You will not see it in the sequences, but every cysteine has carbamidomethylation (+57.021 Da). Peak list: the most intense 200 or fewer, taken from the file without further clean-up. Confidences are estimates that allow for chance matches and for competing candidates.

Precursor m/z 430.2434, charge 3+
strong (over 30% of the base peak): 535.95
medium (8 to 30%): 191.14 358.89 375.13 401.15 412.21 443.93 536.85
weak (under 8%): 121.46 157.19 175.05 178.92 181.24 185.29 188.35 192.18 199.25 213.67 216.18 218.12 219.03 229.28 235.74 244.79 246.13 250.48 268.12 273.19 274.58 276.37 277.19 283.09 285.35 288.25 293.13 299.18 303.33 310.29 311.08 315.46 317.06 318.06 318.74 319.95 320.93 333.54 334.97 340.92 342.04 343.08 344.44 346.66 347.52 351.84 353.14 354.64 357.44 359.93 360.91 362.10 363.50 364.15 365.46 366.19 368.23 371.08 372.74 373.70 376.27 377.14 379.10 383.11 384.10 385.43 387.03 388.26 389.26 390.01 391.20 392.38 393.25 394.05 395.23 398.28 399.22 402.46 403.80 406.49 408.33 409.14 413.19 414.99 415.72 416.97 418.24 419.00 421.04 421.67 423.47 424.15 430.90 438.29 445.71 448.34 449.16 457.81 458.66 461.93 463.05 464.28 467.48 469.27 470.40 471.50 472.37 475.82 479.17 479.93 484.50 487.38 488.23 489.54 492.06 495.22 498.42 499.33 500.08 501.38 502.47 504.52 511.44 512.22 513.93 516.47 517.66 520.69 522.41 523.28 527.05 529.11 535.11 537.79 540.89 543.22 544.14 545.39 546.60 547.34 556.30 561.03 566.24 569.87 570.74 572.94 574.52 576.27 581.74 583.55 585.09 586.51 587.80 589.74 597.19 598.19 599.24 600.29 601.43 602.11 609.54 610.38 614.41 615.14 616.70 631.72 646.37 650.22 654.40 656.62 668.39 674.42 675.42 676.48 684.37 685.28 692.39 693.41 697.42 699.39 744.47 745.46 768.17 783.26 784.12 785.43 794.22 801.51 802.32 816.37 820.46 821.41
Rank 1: AFLHQFGISLR (0.99)
PTMs: none
Chemical formula: C61H93N17O14
Precursor mass error: -0.3 ppm
Share of listed intensity explained: 44%
From protein: Plant heme peroxidase family profile domain-containing protein (KP509_38G029000, A0A8T2Q3F7)
Protein positions: 380-390
Observed mass: 1287.708 Da
Ions assigned:
| m/z | ion |
|---|---|
| 191.14 | a2 |
| 219.03 | b2 |
| 288.25 | y2 |
| 346.66 | y6²⁺ |
| 372.74 | b6²⁺ |
| 375.13 | y3 |
| 376.27 | y3 isotope |
| 401.15 | b7²⁺ |
| 457.81 | b8²⁺ |
| 479.17 | y8²⁺ |
| 488.23 | y4 |
| 501.38 | b9²⁺ |
| 535.95 | y9²⁺ |
| 545.39 | y5 |
| 609.54 | y10²⁺ |
| 801.51 | b7 |
| 802.32 | b7 isotope |

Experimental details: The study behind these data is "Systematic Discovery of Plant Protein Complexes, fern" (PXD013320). Organism: Ceratopteris richardii. Experimental condition: run type: fraction series; material: frond extract; extract: native extract, size exclusion chromatography. enzyme=trypsin. Acquisition instrument: Orbitrap Fusion. Fragment masses are of low resolution, good to about 0.5 m/z.